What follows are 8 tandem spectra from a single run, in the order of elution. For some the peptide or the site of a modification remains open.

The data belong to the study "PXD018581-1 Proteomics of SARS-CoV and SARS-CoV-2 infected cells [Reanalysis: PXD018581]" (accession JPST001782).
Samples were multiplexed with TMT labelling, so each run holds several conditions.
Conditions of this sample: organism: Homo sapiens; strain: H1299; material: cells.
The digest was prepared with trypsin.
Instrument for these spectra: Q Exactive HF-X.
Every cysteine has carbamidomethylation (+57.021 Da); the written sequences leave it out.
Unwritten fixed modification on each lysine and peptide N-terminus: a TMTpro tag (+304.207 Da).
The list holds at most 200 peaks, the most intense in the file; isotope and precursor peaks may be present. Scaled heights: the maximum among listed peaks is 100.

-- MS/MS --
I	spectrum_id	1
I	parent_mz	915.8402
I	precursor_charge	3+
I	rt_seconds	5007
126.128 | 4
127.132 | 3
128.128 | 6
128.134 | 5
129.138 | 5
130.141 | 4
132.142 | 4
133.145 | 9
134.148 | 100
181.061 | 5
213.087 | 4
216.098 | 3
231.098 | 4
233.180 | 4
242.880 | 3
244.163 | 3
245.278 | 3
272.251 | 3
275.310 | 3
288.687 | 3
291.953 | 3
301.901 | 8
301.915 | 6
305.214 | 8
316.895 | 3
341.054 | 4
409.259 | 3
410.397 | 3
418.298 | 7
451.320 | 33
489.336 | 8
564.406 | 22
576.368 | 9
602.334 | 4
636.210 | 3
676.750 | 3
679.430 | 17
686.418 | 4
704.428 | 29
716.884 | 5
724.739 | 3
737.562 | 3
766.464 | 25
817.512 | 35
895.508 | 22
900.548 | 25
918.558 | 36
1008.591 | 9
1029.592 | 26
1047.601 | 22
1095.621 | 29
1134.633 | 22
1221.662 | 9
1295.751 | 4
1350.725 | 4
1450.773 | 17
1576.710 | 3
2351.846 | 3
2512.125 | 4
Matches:
#1 LASQLTESSQTSISLESDLK (firm)
Modified residues: only the fixed ones
Annotation: y1 (451.320) | y2 (564.406) | y3 (679.430) | y4 (766.464) | y5 (895.508) | y6 (1008.591) | y7 (1095.621) | b1 (418.298) | b2 (489.336) | b3 (576.368) | b4 (704.428) | b5 (817.512) | b6 (918.558) | b7 (1047.601) | b8 (1134.633) | b9 (1221.662) | b11 (1450.773) | b4-H2O (686.418) | b6-H2O (900.548) | b7-H2O (1029.592) | internal-TE-H2O (213.087) | internal-SQ (216.098) | internal-TE (231.098) | cleaved tag (305.214) | reporter (126.128) | reporter (127.132) | reporter (128.128) | reporter (128.134) | reporter (129.138) | reporter (130.141) | reporter (132.142) | reporter (133.145) | reporter (134.148)

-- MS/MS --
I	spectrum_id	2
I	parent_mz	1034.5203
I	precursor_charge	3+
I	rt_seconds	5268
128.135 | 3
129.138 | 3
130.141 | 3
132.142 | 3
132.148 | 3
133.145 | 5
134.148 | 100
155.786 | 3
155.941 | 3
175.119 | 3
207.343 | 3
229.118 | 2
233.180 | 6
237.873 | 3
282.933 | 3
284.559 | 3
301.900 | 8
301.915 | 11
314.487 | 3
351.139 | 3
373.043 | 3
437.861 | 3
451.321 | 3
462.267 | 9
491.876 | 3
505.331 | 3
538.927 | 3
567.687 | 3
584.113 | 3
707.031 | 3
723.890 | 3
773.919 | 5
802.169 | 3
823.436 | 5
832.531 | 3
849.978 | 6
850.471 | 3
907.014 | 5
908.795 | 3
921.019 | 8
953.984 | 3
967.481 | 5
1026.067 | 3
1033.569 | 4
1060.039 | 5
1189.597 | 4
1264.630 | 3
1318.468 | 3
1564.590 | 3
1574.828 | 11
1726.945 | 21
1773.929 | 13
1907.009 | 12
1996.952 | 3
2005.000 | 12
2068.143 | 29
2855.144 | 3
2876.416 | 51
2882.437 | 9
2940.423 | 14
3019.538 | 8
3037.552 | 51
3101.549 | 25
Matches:
#1 FGGLRDGYYIQAQCAIIM(ox)FDVTSR (good)
Modified residues: oxidation on M18
Annotation: y1 (175.119) | y4 (462.267) | b10²⁺ (723.890) | b11 (1574.828) | b12²⁺ (823.436) | b13 (1773.929) | b14²⁺ (967.481) | b15 (2005.000) | b18²⁺ (1189.597) | y9-CH4SO (1033.569) | y11-CH4SO (1264.630) | p (3101.549) | reporter (128.135) | reporter (129.138) | reporter (130.141) | reporter (132.142) | reporter (132.148) | reporter (133.145) | reporter (134.148)

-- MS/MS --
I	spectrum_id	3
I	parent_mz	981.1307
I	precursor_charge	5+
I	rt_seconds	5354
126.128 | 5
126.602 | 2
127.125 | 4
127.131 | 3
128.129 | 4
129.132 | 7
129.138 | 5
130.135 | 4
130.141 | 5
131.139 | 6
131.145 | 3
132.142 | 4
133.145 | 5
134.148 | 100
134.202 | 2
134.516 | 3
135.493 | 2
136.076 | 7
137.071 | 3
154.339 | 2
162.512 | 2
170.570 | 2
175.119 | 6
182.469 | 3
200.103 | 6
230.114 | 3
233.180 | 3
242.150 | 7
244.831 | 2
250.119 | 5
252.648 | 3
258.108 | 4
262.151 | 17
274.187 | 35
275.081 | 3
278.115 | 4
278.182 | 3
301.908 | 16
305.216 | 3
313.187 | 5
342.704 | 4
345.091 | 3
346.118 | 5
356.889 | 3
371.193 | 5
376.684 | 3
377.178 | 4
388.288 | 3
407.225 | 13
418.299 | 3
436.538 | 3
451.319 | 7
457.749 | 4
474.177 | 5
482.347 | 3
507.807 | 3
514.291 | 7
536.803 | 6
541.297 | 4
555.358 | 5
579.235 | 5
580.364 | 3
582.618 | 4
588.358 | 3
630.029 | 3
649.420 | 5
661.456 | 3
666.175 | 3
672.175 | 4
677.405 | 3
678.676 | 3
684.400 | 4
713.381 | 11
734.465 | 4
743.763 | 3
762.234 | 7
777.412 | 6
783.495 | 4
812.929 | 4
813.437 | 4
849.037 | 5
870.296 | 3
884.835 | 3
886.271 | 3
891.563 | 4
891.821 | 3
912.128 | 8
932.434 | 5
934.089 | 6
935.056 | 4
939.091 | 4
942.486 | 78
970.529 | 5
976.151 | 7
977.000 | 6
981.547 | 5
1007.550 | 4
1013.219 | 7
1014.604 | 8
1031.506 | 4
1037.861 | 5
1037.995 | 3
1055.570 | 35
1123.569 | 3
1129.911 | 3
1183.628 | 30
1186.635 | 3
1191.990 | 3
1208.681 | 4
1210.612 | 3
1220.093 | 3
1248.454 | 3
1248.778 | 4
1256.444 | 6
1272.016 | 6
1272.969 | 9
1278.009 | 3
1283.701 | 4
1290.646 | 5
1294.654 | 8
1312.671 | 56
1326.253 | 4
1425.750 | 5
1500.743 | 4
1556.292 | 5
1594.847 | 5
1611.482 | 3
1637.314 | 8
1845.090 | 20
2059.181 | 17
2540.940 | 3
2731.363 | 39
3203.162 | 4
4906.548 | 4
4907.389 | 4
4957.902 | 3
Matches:
#1 LHEEEIQELQAQIQEQHVQIDVDVSKPDLTAALRDVR (good)
Modified residues: only the fixed ones
Annotation: y1 (175.119) | y2 (274.187) | y9 (1014.604) | y9²⁺ (507.807) | y14 (1845.090) | y16 (2059.181) | y21²⁺ (1326.253) | b1 (418.299) | b2 (555.358) | b2²⁺ (278.182) | b3 (684.400) | b3²⁺ (342.704) | b4²⁺ (407.225) | b5 (942.486) | b6 (1055.570) | b7 (1183.628) | b8 (1312.671) | b9 (1425.750) | b9²⁺ (713.381) | b10²⁺ (777.412) | b11²⁺ (812.929) | y11-H2O (1208.681) | b8-H2O (1294.654) | internal-QA (200.103) | internal-QE-CO (230.114) | internal-IQ (242.150) | internal-QE (258.108) | internal-LQA (313.187) | internal-EIQ (371.193) | cleaved tag (305.216) | reporter (126.128) | reporter (127.125) | reporter (127.131) | reporter (128.129) | reporter (129.132) | reporter (129.138) | reporter (130.135) | reporter (130.141) | reporter (131.139) | reporter (131.145) | reporter (132.142) | reporter (133.145) | reporter (134.148) | b11²⁺ isotope (813.437)

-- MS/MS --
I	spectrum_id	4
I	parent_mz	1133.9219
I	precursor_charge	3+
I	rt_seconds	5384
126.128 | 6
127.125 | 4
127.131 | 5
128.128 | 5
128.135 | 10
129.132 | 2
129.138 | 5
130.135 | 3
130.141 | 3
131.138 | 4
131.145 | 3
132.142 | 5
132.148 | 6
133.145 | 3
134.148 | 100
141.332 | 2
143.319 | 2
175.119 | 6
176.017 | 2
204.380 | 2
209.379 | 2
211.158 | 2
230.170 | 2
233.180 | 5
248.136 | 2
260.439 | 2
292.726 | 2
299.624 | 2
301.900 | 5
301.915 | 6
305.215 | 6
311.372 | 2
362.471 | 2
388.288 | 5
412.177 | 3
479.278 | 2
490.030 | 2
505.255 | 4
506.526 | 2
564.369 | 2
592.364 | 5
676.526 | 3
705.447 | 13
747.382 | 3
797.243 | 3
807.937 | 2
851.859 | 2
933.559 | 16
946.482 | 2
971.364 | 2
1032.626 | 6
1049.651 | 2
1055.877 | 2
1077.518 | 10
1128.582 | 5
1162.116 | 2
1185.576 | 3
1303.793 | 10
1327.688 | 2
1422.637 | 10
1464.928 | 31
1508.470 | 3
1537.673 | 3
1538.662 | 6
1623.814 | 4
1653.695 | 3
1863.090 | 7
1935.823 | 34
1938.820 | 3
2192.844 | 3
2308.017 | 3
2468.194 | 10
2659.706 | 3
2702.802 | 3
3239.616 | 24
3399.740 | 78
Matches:
#1 SSILLDVKPWDDETDMAQLEACVR (firm)
Modified residues: only the fixed ones
Annotation: y1 (175.119) | y4 (505.255) | y6 (747.382) | y8 (946.482) | y9 (1077.518) | y12 (1422.637) | y13 (1537.673) | y16 (1935.823) | b2 (479.278) | b3 (592.364) | b4 (705.447) | b6 (933.559) | b7 (1032.626) | b8 (1464.928) | b11 (1863.090) | b15²⁺ (1162.116) | a3 (564.369) | p (3399.740) | cleaved tag (305.215) | reporter (126.128) | reporter (127.125) | reporter (127.131) | reporter (128.128) | reporter (128.135) | reporter (129.132) | reporter (129.138) | reporter (130.135) | reporter (130.141) | reporter (131.138) | reporter (131.145) | reporter (132.142) | reporter (132.148) | reporter (133.145) | reporter (134.148)

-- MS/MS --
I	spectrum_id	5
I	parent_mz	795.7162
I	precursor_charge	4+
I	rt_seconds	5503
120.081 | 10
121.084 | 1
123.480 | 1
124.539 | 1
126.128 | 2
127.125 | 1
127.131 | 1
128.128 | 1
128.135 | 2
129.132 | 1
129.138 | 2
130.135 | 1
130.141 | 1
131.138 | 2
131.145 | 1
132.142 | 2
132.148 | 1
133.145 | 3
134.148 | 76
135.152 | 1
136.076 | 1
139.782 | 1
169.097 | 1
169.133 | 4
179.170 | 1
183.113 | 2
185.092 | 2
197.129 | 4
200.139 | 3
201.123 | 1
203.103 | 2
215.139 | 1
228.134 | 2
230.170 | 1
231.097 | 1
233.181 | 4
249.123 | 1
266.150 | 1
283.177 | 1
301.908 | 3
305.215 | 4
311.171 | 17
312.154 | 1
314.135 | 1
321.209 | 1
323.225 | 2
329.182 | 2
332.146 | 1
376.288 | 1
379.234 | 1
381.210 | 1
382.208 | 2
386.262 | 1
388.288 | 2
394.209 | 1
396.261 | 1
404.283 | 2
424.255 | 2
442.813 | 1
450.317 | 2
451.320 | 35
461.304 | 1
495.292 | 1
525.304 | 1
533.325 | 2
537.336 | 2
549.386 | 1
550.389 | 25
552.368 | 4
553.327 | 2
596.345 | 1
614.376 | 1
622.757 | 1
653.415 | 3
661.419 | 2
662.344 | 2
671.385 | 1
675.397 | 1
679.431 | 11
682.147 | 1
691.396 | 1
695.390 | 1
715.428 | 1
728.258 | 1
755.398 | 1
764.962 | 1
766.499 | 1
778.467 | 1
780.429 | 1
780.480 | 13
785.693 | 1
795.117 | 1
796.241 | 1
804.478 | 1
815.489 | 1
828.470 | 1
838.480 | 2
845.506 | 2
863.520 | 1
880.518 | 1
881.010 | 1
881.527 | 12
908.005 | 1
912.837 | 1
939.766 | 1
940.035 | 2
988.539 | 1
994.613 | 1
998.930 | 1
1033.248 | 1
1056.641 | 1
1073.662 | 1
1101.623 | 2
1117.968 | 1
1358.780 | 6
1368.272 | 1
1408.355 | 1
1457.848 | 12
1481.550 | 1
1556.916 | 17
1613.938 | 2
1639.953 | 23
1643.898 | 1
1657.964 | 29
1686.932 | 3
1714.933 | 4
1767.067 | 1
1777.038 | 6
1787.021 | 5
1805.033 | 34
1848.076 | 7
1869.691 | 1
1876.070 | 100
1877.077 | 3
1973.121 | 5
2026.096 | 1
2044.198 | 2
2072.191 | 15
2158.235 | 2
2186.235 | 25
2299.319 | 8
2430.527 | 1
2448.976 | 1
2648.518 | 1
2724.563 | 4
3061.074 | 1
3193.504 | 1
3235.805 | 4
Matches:
#1 VETGILRPGMVVTFAPVNITTEVK (firm)
Modified residues: only the fixed ones
Annotation: y1 (451.320) | y2 (550.389) | y3 (679.431) | y4 (780.480) | y5 (881.527) | y6 (994.613) | b1 (404.283) | b2 (533.325) | b4 (691.396) | b5 (804.478) | b7 (1073.662) | b7²⁺ (537.336) | b9²⁺ (614.376) | b10 (1358.780) | b11 (1457.848) | b12 (1556.916) | b13 (1657.964) | b14 (1805.033) | b15 (1876.070) | b16 (1973.121) | b17 (2072.191) | b18 (2186.235) | b19 (2299.319) | y3-H2O (661.419) | y5-H2O (863.520) | b7-NH3 (1056.641) | b10-NH3²⁺ (671.385) | b13-H2O (1639.953) | b14-H2O (1787.021) | a1 (376.288) | a14 (1777.038) | a15 (1848.076) | a17 (2044.198) | a18 (2158.235) | internal-AP (169.097) | internal-PV-CO (169.133) | internal-VT-H2O (183.113) | internal-TT-H2O (185.092) | internal-PV (197.129) | internal-NI-CO (200.139) | internal-VT (201.123) | internal-TT (203.103) | internal-IT (215.139) | internal-NI (228.134) | internal-ET (231.097) | internal-TF (249.123) | internal-PVN (311.171) | internal-TTE-H2O (314.135) | internal-NIT (329.182) | internal-TTE (332.146) | internal-APVN (382.208) | internal-PVNI (424.255) | internal-PVNIT (525.304) | Imm-F (120.081) | cleaved tag (305.215) | reporter (126.128) | reporter (127.125) | reporter (127.131) | reporter (128.128) | reporter (128.135) | reporter (129.132) | reporter (129.138) | reporter (130.135) | reporter (130.141) | reporter (131.138) | reporter (131.145) | reporter (132.142) | reporter (132.148) | reporter (133.145) | reporter (134.148) | reporter (135.152) | Imm-F isotope (121.084) | b15 isotope (1877.077)

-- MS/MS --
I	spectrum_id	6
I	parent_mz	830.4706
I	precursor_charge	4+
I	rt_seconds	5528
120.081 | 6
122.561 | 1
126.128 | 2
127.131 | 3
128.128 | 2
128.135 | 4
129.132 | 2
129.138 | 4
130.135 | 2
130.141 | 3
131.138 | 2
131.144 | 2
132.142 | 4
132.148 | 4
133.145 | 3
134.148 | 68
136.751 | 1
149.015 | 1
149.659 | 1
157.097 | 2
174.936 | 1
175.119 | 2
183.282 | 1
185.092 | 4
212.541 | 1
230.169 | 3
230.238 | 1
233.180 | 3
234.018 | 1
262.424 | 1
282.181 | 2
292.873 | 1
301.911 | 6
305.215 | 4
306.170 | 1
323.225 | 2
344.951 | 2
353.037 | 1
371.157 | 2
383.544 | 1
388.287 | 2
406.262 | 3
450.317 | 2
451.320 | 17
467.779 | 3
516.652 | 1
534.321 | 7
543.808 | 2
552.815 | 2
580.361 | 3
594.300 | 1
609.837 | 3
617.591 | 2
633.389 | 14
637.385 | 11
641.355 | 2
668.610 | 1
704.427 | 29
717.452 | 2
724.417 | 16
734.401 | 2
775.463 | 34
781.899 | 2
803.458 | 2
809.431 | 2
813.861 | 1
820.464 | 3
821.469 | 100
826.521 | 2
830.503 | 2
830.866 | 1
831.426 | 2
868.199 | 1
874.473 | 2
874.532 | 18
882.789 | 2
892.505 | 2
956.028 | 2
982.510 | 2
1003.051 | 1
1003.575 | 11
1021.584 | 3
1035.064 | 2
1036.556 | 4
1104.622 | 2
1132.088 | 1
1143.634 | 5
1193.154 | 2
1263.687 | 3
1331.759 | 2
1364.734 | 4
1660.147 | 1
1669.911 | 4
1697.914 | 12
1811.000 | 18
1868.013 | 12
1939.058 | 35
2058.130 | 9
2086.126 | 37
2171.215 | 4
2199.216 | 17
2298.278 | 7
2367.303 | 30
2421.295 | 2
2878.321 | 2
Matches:
#1 TQVAAVETGGITQHIGAFLVSLPSGEK (firm)
Modified residues: only the fixed ones
Annotation: y1 (451.320) | y2 (580.361) | y3 (637.385) | y4 (724.417) | y5 (821.469) | y6²⁺ (467.779) | y7 (1021.584) | b1 (406.262) | b2 (534.321) | b3 (633.389) | b4 (704.427) | b5 (775.463) | b6 (874.532) | b7 (1003.575) | b8 (1104.622) | b11 (1331.759) | b14 (1697.914) | b15 (1811.000) | b16 (1868.013) | b17 (1939.058) | b18 (2086.126) | b19 (2199.216) | b20 (2298.278) | b21²⁺ (1193.154) | y5-H2O (803.458) | y22-H2O²⁺ (1263.687) | b9-H2O (1143.634) | b21-H2O (2367.303) | a14 (1669.911) | a18 (2058.130) | a19 (2171.215) | internal-PS-CO (157.097) | internal-PS (185.092) | internal-PSGE (371.157) | Imm-F (120.081) | cleaved tag (305.215) | reporter (126.128) | reporter (127.131) | reporter (128.128) | reporter (128.135) | reporter (129.132) | reporter (129.138) | reporter (130.135) | reporter (130.141) | reporter (131.138) | reporter (131.144) | reporter (132.142) | reporter (132.148) | reporter (133.145) | reporter (134.148)

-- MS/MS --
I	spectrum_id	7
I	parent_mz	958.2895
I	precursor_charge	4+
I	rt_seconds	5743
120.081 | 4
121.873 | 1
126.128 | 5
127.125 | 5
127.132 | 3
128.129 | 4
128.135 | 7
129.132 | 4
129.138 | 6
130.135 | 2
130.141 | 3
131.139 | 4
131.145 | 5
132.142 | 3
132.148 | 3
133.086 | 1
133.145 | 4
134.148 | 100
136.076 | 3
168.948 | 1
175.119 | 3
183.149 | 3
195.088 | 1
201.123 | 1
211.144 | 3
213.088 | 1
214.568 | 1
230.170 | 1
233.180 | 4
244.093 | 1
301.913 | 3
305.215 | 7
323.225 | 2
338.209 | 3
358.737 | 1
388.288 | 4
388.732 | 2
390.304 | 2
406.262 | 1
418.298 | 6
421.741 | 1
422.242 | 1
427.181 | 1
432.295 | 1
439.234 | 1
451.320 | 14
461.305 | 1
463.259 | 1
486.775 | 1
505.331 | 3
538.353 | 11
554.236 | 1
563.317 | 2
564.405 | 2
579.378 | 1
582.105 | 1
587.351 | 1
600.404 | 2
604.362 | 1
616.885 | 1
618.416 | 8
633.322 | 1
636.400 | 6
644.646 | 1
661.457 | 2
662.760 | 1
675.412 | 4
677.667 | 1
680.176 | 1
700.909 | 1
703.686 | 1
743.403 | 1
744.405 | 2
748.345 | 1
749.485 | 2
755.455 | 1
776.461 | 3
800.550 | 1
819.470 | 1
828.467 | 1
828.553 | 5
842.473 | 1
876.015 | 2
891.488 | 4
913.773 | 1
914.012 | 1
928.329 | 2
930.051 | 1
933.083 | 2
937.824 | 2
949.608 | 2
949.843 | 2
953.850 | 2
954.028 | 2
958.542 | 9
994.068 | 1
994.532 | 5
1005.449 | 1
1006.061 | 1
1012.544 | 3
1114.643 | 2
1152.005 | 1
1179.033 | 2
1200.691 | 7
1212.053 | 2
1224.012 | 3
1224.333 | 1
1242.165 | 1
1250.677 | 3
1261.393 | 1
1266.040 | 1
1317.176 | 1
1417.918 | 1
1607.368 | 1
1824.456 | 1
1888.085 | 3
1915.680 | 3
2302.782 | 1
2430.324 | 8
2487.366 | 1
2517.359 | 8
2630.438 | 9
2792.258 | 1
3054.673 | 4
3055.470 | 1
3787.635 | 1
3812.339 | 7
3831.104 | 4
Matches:
#1 ISLPLPNFSSLNLRETNLDSLPLVDTHSK picked at isotope +1 (fair)
#2 ISLPLPTFSSLNLRETNLESLPLVDTHSK (speculative)
The evidence is split between these peptides.
Annotation for the leading candidate: y1 (451.320) | y2 (538.353) | y3 (675.412) | y3²⁺ (338.209) | y4 (776.461) | y4²⁺ (388.732) | y5 (891.488) | y8 (1200.691) | y10²⁺ (700.909) | b1 (418.298) | b2 (505.331) | b3 (618.416) | b5 (828.553) | y6-H2O²⁺ (486.775) | b3-H2O (600.404) | a1 (390.304) | internal-PLPN (422.242) | Imm-F (120.081) | cleaved tag (305.215) | reporter (126.128) | reporter (127.125) | reporter (127.132) | reporter (128.129) | reporter (128.135) | reporter (129.132) | reporter (129.138) | reporter (130.135) | reporter (130.141) | reporter (131.139) | reporter (131.145) | reporter (132.142) | reporter (132.148) | reporter (133.145) | reporter (134.148)

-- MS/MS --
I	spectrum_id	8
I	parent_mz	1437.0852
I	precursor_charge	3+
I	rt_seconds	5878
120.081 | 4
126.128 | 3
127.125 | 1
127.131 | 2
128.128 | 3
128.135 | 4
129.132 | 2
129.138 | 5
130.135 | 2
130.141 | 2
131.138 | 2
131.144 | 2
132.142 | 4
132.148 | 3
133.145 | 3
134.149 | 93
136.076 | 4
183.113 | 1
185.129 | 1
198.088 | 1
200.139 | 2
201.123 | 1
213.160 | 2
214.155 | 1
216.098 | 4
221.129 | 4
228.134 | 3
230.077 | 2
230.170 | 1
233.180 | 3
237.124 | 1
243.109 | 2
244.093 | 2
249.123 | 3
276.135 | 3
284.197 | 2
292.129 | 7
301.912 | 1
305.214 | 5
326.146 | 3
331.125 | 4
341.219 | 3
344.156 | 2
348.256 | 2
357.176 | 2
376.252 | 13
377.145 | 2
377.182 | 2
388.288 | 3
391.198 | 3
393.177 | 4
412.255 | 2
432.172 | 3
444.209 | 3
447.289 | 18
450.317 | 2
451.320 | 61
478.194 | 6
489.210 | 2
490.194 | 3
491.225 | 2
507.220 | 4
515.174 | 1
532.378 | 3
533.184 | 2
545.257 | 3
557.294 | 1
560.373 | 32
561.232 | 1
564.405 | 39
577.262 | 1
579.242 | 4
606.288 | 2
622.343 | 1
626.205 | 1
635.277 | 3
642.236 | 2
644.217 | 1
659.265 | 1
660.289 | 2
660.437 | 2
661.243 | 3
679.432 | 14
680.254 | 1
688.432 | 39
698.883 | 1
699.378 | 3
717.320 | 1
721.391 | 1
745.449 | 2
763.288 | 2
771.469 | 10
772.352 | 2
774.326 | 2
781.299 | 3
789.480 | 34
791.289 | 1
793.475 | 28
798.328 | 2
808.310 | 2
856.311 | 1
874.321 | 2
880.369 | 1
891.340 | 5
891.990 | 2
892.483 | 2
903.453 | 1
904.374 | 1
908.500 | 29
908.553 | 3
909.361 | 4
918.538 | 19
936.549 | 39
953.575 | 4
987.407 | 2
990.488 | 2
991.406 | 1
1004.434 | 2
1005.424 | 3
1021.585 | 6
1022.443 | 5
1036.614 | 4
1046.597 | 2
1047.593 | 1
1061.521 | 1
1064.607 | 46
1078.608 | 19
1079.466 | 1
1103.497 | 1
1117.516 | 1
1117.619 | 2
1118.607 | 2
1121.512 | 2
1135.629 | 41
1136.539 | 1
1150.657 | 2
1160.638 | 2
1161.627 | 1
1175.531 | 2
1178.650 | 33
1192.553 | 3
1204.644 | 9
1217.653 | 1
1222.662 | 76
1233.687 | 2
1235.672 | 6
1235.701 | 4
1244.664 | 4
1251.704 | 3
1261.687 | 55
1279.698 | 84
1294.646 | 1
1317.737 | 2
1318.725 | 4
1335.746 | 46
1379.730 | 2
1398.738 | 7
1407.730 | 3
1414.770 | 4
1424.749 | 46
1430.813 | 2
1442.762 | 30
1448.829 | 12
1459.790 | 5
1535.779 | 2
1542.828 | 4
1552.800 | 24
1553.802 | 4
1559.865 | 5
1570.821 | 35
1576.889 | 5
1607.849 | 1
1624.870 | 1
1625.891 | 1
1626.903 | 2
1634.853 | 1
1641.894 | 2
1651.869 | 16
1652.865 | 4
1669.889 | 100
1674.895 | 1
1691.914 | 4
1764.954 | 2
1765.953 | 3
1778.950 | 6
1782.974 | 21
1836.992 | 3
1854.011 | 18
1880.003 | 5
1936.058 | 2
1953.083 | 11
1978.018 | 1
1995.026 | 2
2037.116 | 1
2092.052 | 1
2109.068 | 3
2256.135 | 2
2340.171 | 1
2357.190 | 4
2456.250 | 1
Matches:
#1 AAIQTFQNTYQVLAVTFNDTSDQIISGGIDNDIK (firm)
Modified residues: only the fixed ones
Annotation: y1 (451.320) | y2 (564.405) | y3 (679.432) | y4 (793.475) | y5 (908.500) | y6 (1021.585) | y7 (1078.608) | y8 (1135.629) | y9 (1222.662) | y10 (1335.746) | y11 (1448.829) | y12 (1576.889) | y13 (1691.914) | y14 (1778.950) | y15 (1880.003) | y16 (1995.026) | y17 (2109.068) | y18 (2256.135) | y19 (2357.190) | y20 (2456.250) | b1 (376.252) | b2 (447.289) | b3 (560.373) | b4 (688.432) | b5 (789.480) | b6 (936.549) | b7 (1064.607) | b8 (1178.650) | b9 (1279.698) | b10 (1442.762) | b11 (1570.821) | b12 (1669.889) | b13 (1782.974) | b14 (1854.011) | b15 (1953.083) | y8-H2O (1117.619) | y8-NH3 (1118.607) | y9-H2O (1204.644) | y10-H2O (1317.737) | y10-NH3 (1318.725) | y11-H2O (1430.813) | y12-NH3 (1559.865) | y13-NH3 (1674.895) | y17-NH3 (2092.052) | y19-NH3 (2340.171) | b5-H2O (771.469) | b6-H2O (918.538) | b7-H2O (1046.597) | b8-H2O (1160.638) | b8-NH3 (1161.627) | b9-H2O (1261.687) | b10-H2O (1424.749) | b11-H2O (1552.800) | b12-H2O (1651.869) | b13-H2O (1764.954) | b13-NH3 (1765.953) | b14-NH3 (1836.992) | b15-NH3 (1936.058) | b16-NH3 (2037.116) | a1 (348.256) | a3 (532.378) | a4 (660.437) | a6 (908.553) | a7 (1036.614) | a8 (1150.657) | a9 (1251.704) | a10 (1414.770) | a11 (1542.828) | a12 (1641.894) | internal-VT-H2O (183.113) | internal-AI (185.129) | internal-NT-H2O (198.088) | internal-QV-CO (200.139) | internal-VT (201.123) | internal-VL (213.160) | internal-NT (216.098) | internal-TF-CO (221.129) | internal-QV (228.134) | internal-ND (230.077) | internal-QN (243.109) | internal-DQ (244.093) | internal-TF (249.123) | internal-FQ (276.135) | internal-VLA (284.197) | internal-YQ (292.129) | internal-QNT-H2O (326.146) | internal-NDT (331.125) | internal-QVL (341.219) | internal-QNT (344.156) | internal-DQI (357.176) | internal-FND (377.145) | internal-QTF (377.182) | internal-YQV (391.198) | internal-TYQ (393.177) | internal-QVLA (412.255) | internal-TSDQ (432.172) | internal-SDQI (444.209) | internal-TFND (478.194) | internal-TFQN (491.225) | internal-QNTY (507.220) | Imm-F (120.081) | Imm-Y (136.076) | cleaved tag (305.214) | reporter (126.128) | reporter (127.125) | reporter (127.131) | reporter (128.128) | reporter (128.135) | reporter (129.132) | reporter (129.138) | reporter (130.135) | reporter (130.141) | reporter (131.138) | reporter (131.144) | reporter (132.142) | reporter (132.148) | reporter (133.145) | reporter (134.149) | b7-H2O isotope (1047.593) | b11-H2O isotope (1553.802) | b12-H2O isotope (1652.865)